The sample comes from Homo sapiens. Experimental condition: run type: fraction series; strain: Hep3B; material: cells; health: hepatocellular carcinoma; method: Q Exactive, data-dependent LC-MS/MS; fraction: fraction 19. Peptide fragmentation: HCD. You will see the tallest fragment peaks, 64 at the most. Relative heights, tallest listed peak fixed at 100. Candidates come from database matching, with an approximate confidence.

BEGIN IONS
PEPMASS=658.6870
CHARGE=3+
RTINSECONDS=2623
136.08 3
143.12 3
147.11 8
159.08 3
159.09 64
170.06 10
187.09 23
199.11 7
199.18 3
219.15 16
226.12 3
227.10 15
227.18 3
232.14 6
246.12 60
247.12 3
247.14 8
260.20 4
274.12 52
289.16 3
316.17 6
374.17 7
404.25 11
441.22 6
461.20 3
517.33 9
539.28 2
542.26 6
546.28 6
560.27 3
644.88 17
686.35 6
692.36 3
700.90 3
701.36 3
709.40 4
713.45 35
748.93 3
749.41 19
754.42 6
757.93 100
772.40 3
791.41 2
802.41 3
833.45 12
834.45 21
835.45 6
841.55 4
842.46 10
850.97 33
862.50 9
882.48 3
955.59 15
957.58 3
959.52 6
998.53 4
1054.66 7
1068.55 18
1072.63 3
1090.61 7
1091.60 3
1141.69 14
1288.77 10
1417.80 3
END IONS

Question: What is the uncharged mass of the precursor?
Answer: (m/z − 1.00728) × 3 = 1973.039 Da.

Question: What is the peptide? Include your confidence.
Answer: SWWPEFSVNKPVIGSLK (secure)

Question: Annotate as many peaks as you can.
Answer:
- y_1, 147.11
- imm W, 159.09
- int(PE-28), 199.11
- int(PE), 227.10
- a_2, 246.12
- y_2, 260.20
- b_2, 274.12
- int(PEF), 374.17
- y_4, 404.25
- int(PEFS), 461.20
- y_5, 517.33
- int(PEFSV), 560.27
- y_12^2, 644.88
- y_13^2, 709.40
- y_7, 713.45
- y_14-18^2, 748.93
- y_14-17^2, 749.41
- y_14^2, 757.93
- y_8, 841.55
- y_15-17^2, 842.46
- y_15^2, 850.97
- y_9, 955.59
- y_10, 1054.66
- y_11, 1141.69
- y_12, 1288.77
- y_13, 1417.80